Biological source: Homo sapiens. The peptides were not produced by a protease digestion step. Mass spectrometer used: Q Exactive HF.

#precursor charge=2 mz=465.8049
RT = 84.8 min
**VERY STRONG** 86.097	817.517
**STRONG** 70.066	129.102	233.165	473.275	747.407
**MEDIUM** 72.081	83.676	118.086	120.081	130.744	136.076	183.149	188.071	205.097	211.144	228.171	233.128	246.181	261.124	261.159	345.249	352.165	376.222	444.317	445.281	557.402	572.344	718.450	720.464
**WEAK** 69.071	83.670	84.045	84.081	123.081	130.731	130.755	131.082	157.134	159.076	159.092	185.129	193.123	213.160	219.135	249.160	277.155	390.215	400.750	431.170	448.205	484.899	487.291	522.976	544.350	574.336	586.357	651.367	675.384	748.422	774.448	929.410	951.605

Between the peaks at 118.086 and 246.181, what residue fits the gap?
They sit 128.095 apart, and that matches lysine (K) (residue mass 128.095).

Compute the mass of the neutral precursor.
Neutral mass: 929.595 Da; formula: (m/z − 1.00728) × 2.

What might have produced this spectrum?
IPYLVVKV - confident

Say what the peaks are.
70.066,immonium P
72.081,immonium V
84.081,immonium K-NH3
86.097,immonium L/I
118.086,y1
136.076,immonium Y
183.149,a2
211.144,b2
213.160,LV internal
228.171,y2-H2O
233.128,PY-CO internal
246.181,y2
249.160,YL-CO internal
261.124,PY internal
277.155,YL internal
345.249,y3
376.222,YLV internal
400.750,y7-NH3(2+)
444.317,y4
473.275,PYLV internal
487.291,b4
557.402,y5
572.344,PYLVV internal
586.357,b5
720.464,y6
817.517,y7

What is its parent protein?
Cytoskeleton-associated protein 5 (CKAP5, Q14008), residues 1291 to 1298.

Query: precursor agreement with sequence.
The theoretical value, m/z 465.8048, yields a relative error of +0.3 ppm.